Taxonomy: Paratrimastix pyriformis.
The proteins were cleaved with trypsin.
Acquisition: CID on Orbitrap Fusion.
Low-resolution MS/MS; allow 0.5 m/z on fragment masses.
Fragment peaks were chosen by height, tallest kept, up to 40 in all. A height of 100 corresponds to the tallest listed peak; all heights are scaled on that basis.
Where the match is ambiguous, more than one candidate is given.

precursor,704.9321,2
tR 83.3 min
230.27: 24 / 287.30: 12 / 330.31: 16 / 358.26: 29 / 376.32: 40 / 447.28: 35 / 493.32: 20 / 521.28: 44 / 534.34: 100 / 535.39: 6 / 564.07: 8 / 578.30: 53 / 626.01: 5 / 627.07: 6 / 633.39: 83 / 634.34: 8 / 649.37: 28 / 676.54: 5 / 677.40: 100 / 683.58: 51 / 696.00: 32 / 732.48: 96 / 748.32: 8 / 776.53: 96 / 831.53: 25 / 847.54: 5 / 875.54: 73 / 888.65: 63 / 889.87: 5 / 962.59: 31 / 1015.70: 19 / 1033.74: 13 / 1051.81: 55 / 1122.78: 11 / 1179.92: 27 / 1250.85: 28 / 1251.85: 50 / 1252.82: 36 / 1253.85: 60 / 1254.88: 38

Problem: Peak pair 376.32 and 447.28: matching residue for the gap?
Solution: With a residue mass of 71.04, alanine (A) matches the gap of 70.96.

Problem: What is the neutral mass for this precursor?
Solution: (m/z − 1.00728) × 2 = 1407.850 Da.

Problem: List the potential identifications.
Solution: [+229.1629]-GAYGVVVSAK[+229.1629] (99%)

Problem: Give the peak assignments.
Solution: 376.32 -> y1+ | 447.28 -> y2+ | 534.34 -> y3+ | 633.39 -> y4+ | 732.48 -> y5+ | 831.53 -> y6+ | 888.65 -> y7+ | 1051.81 -> y8+ | 1122.78 -> y9+ | 287.30 -> b1+ | 358.26 -> b2+ | 521.28 -> b3+ | 578.30 -> b4+ | 677.40 -> b5+ | 776.53 -> b6+ | 875.54 -> b7+ | 962.59 -> b8+ | 1015.70 -> b9-H2O+ | 330.31 -> a2+ | 493.32 -> a3+ | 649.37 -> a5+ | 847.54 -> a7+ | 1033.74 -> b9+ or y8-H2O+ | 696.00 -> prec-H2O++ | 535.39 -> y3+ M+1 | 634.34 -> y4+ M+1